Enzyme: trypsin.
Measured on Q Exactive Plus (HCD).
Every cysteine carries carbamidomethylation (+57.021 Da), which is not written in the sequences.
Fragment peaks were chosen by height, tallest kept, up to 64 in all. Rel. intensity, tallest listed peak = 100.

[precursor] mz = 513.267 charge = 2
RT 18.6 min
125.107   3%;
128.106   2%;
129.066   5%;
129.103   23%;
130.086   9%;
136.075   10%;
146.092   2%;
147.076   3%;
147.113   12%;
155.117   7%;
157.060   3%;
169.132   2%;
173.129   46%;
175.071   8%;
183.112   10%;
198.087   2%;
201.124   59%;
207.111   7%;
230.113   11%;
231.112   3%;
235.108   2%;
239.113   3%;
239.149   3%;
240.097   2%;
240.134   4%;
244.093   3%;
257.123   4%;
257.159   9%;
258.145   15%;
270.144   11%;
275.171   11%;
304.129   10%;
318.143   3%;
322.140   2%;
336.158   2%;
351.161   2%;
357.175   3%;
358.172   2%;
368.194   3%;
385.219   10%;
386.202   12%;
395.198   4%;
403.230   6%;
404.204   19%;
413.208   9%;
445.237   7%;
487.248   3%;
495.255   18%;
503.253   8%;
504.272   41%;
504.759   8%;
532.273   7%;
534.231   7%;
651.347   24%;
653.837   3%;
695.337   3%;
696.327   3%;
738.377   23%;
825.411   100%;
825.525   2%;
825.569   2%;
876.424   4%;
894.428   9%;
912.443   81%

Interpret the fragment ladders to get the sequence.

For the precursor at m/z 513.267 in charge state 2+, the neutral mass is 1024.519 Da.

The y ions, taken from the C-terminus, build up from water plus a proton (19.018):
y1 147.113: +128.095 = K
y2 275.171: +128.058 = Q
y3 403.230: +128.059 = Q
y4 504.272: +101.042 = T
y5 651.347: +147.075 = F
y6 738.377: +87.030 = S
y7 825.411: +87.034 = S
y8 912.443: +87.032 = S
Subtracting the last y ion from MH+: 113.08 = L/I

Matched to ISSSFTQQK, 1024.519 Da calc. The ladders do not distinguish L from I.

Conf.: confident, 99%
Interpreted peaks: 147.113 is y1 +K, 275.171 is y2 +Q, 403.230 is y3 +Q, 504.272 is y4 +T, 651.347 is y5 +F, 738.377 is y6 +S, 825.411 is y7 +S, 413.208 is y7²⁺, 912.443 is y8 +S, 201.124 is b2 +IS, 129.103 is y1-H2O, 130.086 is y1-NH3, 257.159 is y2-H2O, 258.145 is y2-NH3, 385.219 is y3-H2O, 386.202 is y3-NH3, 487.248 is y4-NH3, 404.204 is y7-H2O²⁺, 894.428 is y8-H2O, 183.112 is b2-H2O, 270.144 is b3-H2O, 357.175 is b4-H2O, 173.129 is a2, 504.759 is p-NH3²⁺, 147.076 is int SS-CO, 157.060 is int SS-H2O, 175.071 is int SS, 207.111 is int SF-CO, 230.113 is int TQ, 235.108 is int SF, 257.123 is int QQ, 304.129 is int SSF-H2O, 318.143 is int SFT-H2O, 322.140 is int SSF, 336.158 is int SFT, 358.172 is int TQQ